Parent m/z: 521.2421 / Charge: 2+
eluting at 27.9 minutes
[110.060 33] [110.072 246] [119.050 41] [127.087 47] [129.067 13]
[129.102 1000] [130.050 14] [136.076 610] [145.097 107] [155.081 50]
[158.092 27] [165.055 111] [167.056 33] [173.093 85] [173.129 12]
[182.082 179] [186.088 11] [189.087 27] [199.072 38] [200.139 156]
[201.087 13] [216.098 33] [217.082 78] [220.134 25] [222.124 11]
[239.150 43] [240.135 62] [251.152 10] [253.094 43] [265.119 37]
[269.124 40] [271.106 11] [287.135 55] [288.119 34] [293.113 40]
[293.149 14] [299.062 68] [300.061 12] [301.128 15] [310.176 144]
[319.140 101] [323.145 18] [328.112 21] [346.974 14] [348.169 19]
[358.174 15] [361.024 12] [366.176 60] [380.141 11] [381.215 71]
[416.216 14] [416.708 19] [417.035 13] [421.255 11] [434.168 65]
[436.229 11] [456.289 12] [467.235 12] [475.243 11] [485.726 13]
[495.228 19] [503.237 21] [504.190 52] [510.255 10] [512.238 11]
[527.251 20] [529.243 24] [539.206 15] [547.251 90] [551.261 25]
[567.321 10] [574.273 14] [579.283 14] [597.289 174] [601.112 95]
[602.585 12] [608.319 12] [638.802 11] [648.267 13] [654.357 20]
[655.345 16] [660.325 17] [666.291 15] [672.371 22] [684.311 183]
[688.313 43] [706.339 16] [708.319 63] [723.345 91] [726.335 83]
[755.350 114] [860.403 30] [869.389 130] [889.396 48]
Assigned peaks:
- y1 +Y, 182.082
- y2 +H, 319.140
- y3 +D, 434.168
- y4 +L, 547.251
- y5 +H, 684.311
- y6 +A, 755.350
- y7 +N, 869.389
- y8^2 +T, 485.726
- b2 +AT, 173.093
- b3 +N, 287.135
- b4 +A, 358.174
- b5 +H, 495.228
- b6 +L, 608.319
- b7 +D, 723.345
- b8 +H, 860.403
- y2-18, 301.128
- y4-18, 529.243
- b2-18, 155.081
- b3-18, 269.124
- a2, 145.097
- a5, 467.235
- precursor-18^2, 512.238
- int NA-28, 158.092
- int NA, 186.088
- int TN, 216.098
- int HL, 251.152
- int DH, 253.094
- int NAH, 323.145
- int HLD, 366.176
- int NAHL, 436.229
- int HLDH, 503.237
- imm. H, 110.072
- imm. Y, 136.076
Suggested sequence: ATNAHLDHY
Conf.: confident
Other contenders: none in contention
PTMs: none; Molecular formula: C45H64N14O15; Backbone bonds with an ion: 8 of 8; Taxon: Homo sapiens; Precursor neutral mass: 1040.470 Da

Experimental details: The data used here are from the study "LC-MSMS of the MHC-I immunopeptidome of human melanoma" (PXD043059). The sample under study is from Homo sapiens. Recorded for this sample: extract: MHC class I immunoprecipitated peptides. Take into account that no protease digestion was applied to these peptides. Measurements were performed with orbitrap as the instrument.